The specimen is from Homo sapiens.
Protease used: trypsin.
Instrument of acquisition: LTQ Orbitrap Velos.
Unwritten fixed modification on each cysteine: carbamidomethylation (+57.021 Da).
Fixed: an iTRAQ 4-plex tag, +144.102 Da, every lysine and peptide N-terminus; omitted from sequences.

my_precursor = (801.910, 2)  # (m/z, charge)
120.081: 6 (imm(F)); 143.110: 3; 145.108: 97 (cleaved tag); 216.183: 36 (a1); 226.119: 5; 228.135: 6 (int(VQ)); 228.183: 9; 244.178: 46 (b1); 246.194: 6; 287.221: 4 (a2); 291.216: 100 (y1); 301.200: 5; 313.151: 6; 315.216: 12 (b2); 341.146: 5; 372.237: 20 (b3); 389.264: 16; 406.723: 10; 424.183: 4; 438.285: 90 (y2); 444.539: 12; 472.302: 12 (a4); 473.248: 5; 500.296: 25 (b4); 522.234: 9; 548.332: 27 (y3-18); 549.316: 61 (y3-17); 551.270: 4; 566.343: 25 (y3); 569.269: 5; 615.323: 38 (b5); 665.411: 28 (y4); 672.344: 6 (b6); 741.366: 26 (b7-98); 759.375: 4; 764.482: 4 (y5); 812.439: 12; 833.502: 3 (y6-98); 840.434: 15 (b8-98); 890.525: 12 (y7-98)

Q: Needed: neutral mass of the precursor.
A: 1601.805 Da = 2 × (m/z − 1.00728).

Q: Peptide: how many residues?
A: Residue count: 12.

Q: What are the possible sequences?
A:
  VAGQDGS(ph)VVQFK (prob. 0.99)

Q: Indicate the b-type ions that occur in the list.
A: b1, b2, b3, b4, b5 and b6.